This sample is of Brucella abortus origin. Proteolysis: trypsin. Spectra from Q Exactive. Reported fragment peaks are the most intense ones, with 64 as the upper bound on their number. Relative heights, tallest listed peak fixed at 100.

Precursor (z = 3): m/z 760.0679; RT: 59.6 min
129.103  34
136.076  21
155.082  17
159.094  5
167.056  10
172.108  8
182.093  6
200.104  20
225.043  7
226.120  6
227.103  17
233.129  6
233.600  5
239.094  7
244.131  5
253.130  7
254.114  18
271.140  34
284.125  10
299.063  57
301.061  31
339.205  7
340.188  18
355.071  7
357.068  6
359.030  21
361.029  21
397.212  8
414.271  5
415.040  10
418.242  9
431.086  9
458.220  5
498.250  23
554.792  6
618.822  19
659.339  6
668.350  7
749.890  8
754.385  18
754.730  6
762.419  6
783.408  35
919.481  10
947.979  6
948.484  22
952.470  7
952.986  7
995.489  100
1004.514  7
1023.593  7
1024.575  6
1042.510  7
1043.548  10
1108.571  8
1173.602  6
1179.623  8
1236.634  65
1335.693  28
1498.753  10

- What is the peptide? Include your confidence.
  QAALGPELYVGALPDHVEGVSR
ID confidence: 0.99
Alternatives: none in contention

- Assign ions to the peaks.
  418.242: y4
783.408: y7
995.489: y9
498.250: y9^2
1108.571: y10
554.792: y10^2
1179.623: y11
1236.634: y12
618.822: y12^2
1335.693: y13
668.350: y13^2
1498.753: y14
749.890: y14^2
919.481: y17^2
947.979: y18^2
1004.514: y19^2
200.104: b2
271.140: b3
659.339: y13-H2O^2
182.093: b2-H2O
253.130: b3-H2O
254.114: b3-NH3
762.419: b8-H2O
1043.548: b21-H2O^2
172.108: a2
754.385: precursor-NH3^3
155.082: GP internal
226.120: GVS-H2O internal
227.103: PE internal
244.131: GVS internal
284.125: GPE internal
339.205: ALGP internal
340.188: PEL internal
136.076: Y immonium

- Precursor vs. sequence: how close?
  The calculated value is m/z 760.0657, and the resulting error is +2.9 ppm.

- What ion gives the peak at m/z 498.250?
  The annotation at m/z 498.250 is y9^2, which stands for the last 9 residues (PDHVEGVSR), charge 2+.

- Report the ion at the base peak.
  m/z 995.489, ion y9, the last 9 residues (PDHVEGVSR), charge 1+.